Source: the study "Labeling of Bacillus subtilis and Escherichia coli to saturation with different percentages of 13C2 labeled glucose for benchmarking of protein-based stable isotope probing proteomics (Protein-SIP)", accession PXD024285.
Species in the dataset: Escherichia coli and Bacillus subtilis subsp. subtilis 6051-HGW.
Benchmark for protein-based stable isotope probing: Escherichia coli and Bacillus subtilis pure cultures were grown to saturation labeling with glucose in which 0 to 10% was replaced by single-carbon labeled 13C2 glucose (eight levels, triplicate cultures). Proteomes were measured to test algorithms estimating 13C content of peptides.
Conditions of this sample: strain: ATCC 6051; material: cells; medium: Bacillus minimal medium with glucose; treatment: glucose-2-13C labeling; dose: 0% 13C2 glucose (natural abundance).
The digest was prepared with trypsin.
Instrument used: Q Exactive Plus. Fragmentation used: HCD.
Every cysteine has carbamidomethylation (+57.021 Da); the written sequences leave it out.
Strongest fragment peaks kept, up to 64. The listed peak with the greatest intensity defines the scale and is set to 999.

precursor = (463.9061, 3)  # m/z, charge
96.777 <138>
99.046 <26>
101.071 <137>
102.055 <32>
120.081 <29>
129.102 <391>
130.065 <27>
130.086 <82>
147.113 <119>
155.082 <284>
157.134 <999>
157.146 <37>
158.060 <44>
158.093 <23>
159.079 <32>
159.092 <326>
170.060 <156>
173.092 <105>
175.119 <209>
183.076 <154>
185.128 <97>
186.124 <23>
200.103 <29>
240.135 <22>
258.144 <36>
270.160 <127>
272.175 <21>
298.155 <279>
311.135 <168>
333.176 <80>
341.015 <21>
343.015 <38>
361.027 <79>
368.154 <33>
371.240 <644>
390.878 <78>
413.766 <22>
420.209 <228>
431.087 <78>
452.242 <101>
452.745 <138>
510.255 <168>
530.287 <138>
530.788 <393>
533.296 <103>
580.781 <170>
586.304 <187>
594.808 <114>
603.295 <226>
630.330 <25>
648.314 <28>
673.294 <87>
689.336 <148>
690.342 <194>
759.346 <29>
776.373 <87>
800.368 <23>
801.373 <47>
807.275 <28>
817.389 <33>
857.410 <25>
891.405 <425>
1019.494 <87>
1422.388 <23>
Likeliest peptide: AIWKDQDISGEK - 99%
Modifications: none
Molecular formula: C61H96N16O21
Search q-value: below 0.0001
Protein match: Iron uptake system component EfeM (efeM, P39596)
Observed mass: 1388.696 Da
Order not fixed by the main ion series: A1-I2, G10-E11
Fragment assignments: 101.07: immonium Q, 102.06: immonium E, 129.10: y1-H2O, 130.09: y1-NH3, 147.11: y1, 157.13: a2, 159.09: immonium W, 185.13: b2, 258.14: y2-H2O, 333.18: y3, 420.21: y4, 510.26: y9++, 533.30: y5, 603.30: y10++, 648.31: y6, 759.35: y7-NH3, 776.37: y7, 857.41: b7, 891.41: y8, 1019.49: y9